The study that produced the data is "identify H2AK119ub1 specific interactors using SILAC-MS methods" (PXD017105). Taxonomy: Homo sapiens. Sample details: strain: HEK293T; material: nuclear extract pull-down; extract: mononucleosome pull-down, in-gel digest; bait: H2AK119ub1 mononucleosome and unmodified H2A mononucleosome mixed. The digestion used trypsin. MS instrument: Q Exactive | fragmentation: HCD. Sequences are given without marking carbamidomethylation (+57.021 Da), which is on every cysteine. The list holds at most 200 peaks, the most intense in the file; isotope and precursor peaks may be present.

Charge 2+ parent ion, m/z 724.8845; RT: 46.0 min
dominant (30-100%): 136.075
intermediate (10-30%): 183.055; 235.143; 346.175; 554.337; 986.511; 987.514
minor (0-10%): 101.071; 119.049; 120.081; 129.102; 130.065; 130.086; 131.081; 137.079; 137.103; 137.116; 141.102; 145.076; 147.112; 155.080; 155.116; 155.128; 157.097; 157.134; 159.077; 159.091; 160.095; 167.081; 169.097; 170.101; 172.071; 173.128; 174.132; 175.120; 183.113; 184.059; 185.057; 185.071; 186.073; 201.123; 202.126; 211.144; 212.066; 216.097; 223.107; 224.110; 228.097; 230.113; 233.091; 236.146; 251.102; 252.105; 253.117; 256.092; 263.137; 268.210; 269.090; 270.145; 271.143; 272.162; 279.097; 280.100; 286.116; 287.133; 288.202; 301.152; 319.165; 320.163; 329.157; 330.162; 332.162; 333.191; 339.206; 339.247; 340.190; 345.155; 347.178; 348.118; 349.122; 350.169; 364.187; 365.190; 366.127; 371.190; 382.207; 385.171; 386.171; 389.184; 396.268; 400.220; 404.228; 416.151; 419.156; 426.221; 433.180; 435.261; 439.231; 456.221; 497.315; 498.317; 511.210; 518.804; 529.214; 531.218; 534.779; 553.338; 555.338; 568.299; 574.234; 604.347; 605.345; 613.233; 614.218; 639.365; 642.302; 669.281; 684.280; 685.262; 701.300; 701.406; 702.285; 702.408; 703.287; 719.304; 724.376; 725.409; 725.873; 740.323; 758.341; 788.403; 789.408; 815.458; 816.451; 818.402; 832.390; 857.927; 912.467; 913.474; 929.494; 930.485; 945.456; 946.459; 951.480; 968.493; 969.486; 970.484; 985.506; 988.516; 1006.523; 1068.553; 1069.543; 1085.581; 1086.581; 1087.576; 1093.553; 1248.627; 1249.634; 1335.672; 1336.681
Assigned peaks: 120.081 = F immonium; 129.102 = int VG-28; 131.081 = int GT-28; 136.075 = Y immonium; 137.079 = Y immonium 13C; 137.116 = y1-18; 155.128 = y1; 157.097 = int VG; 159.077 = int GT; 172.071 = int GN; 173.128 = a2; 174.132 = a2 13C; 183.113 = b2-18; 201.123 = b2; 202.126 = b2 13C; 216.097 = int GTG; 223.107 = int SY-28; 224.110 = int SY-28 13C; 230.113 = int TGA; 233.091 = int SY-18; 235.143 = int YV-28; 236.146 = int YV-28 13C; 251.102 = int SY; 252.105 = int SY 13C; 263.137 = int YV; 268.210 = y2; 286.116 = int GNN; 287.133 = int GTGA; 320.163 = int YVG; 332.162 = int SYV-18; 339.247 = y3; 346.175 = b3-18; 347.178 = b3-18 13C; 350.169 = int SYV; 364.187 = b3; 365.190 = b3 13C; 396.268 = y4; 433.180 = int GNNF; 497.315 = y5; 498.317 = y5 13C; 534.779 = y11-17^2; 554.337 = y6; 555.338 = y6 13C; 701.406 = y7; 702.408 = y7 13C; 815.458 = y8; 912.467 = y9-17; 913.474 = y9-17 13C; 929.494 = y9; 968.493 = y10-18; 969.486 = y10-17; 970.484 = y10-17 13C; 986.511 = y10; 987.514 = y10 13C; 988.516 = y10 13C2; 1068.553 = y11-17; 1085.581 = y11; 1086.581 = y11 13C; 1087.576 = y11 13C2; 1248.627 = y12; 1249.634 = y12 13C; 1335.672 = y13; 1336.681 = y13 13C
Match: LSYVGNNFGTGALK[Label:13C(6)15N(2)]
Assignment confidence: confident, 99%
Calculated monoisotopic mass: 1447.7551 Da
Error: -0.4 ppm
Explained intensity: 72%
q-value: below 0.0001
From protein: DNA-directed RNA polymerase I subunit RPA49 (POLR1E, Q9GZS1)
Position in protein: 67-80
Species: Homo sapiens
Neutral mass: 1447.754 Da
Residues the ladder does not order: none